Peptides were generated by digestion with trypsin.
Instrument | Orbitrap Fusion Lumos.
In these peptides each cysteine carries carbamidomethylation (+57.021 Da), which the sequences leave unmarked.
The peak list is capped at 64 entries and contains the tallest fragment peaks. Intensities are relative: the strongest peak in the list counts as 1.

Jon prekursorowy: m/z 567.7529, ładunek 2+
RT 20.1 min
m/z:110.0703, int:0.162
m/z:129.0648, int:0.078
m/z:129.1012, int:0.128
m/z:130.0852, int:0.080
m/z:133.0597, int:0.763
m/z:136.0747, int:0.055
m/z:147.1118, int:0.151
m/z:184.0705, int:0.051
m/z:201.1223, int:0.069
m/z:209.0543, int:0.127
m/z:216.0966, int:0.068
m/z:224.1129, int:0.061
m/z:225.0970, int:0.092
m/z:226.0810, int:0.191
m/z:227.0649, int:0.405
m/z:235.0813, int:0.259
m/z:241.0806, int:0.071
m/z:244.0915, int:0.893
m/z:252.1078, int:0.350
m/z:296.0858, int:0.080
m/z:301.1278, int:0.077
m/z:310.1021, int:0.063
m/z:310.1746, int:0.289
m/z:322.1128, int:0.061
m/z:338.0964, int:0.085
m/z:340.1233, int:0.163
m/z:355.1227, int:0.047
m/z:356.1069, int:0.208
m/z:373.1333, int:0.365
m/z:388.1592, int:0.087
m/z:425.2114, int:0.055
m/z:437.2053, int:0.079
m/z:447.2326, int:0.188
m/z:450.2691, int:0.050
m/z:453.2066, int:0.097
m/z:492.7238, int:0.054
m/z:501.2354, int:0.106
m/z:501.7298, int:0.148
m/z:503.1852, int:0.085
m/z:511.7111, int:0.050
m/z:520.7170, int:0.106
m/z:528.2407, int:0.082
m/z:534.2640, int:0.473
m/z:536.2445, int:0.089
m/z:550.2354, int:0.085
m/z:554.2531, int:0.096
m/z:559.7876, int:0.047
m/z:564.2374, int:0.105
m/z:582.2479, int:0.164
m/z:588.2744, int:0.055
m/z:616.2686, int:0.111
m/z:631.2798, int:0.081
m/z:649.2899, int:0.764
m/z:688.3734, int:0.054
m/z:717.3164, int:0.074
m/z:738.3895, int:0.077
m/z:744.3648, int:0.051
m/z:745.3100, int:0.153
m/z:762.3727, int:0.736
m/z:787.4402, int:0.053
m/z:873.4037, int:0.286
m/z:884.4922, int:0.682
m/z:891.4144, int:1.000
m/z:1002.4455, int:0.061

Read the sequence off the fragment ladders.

The precursor is at m/z 567.7529, its charge is 2+, and its neutral mass is 1133.491 Da.

Here is the y series, read from the C-terminus and starting from water plus a proton (19.018):
y1 147.1118: +128.0940 = K
y2 310.1746: +163.0628 = Y
y3 447.2326: +137.0580 = H
y4 534.2640: +87.0314 = S
y5 649.2899: +115.0259 = D
y6 762.3727: +113.0828 = L/I
y7 891.4144: +129.0417 = E
Step from the last y ion to MH+: 243.08 = a gap that fits D + Q, or E + N, or G + W (order open)

From a start of one proton (1.007), the b ions read from the N-terminal end:
b2 244.0915: +243.0842 = a gap that fits D + Q, or E + N, or G + W (order open)
b3 373.1333: +129.0418 = E

So far the sequence reads <gap 243.0842>ELDSHYK, with masses in place of the unread parts. L is written for L/I.

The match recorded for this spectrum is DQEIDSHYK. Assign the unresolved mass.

DQ weighs 243.086, for the gap of 243.0842.
The peptide's calculated mass is 1133.499 Da.

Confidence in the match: 99%
Fragment annotation: 891.4144: y7, 244.0915: b2, 649.2899: y5, 762.3727: y6, 534.2640: y4, 227.0649: b2-NH3, 373.1333: b3, 310.1746: y2, 873.4037: y7-H2O, 356.1069: b3-NH3, 226.0810: b2-H2O, 447.2326: y3, 340.1233: internal DSH, 110.0703: Imm-H, 147.1118: y1, 501.7298: y8-NH3++, 129.1012: y1-H2O, 501.2354: y8-H2O++, 453.2066: internal IDSH, 225.0970: internal SH, 388.1592: internal SHY, 503.1852: internal DSHY, 631.2798: y5-H2O, 130.0852: y1-NH3, 437.2053: y7-H2O++, 301.1278: internal HY, 216.0966: a2, 1002.4455: y8-NH3, 322.1128: internal DSH-H2O, 136.0747: Imm-Y, 744.3648: y6-H2O, 355.1227: b3-H2O